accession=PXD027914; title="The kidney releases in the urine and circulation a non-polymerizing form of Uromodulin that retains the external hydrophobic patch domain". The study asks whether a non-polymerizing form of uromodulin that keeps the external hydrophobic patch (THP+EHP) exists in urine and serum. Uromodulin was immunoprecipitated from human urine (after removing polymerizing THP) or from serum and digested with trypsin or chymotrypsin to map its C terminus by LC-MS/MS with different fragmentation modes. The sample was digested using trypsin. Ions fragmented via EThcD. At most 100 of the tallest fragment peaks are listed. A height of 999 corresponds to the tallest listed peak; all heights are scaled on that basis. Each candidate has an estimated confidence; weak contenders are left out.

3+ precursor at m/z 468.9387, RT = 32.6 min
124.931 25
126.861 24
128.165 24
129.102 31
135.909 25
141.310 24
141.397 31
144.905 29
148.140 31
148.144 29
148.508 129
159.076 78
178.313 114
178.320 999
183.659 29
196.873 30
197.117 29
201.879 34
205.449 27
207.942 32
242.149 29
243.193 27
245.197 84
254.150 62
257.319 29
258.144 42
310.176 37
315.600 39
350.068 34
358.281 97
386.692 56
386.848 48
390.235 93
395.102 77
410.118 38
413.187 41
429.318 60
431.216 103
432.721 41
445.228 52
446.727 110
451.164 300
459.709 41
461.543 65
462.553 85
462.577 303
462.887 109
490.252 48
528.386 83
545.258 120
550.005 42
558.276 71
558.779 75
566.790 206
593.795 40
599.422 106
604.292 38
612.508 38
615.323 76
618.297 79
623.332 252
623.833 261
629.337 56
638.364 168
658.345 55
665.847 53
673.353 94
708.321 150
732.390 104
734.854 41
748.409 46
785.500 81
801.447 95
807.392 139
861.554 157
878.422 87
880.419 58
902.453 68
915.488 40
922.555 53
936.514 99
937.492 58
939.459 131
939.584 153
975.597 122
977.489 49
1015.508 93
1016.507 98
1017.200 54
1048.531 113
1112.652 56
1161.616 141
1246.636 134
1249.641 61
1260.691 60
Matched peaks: 129.10 y1-H2O, 242.15 internal AVA, 245.20 c2, 310.18 y2, 358.28 c3, 429.32 c4, 431.22 z3, 528.39 c5, 545.26 z4, 599.42 c6, 638.36 c11²⁺, 708.32 z5, 807.39 z6, 861.55 c8, 878.42 z7, 975.60 c9, 977.49 z8, 1048.53 z9, 1112.65 c10, 1161.62 z10, 1260.69 z11
Interpretation: KVLAVAVYNHYK
Posterior probability: 0.99
Also possible: none
Modified residues: none | Monoisotopic mass: 1403.7925 Da | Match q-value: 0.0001 | Order not shown by the fragments: none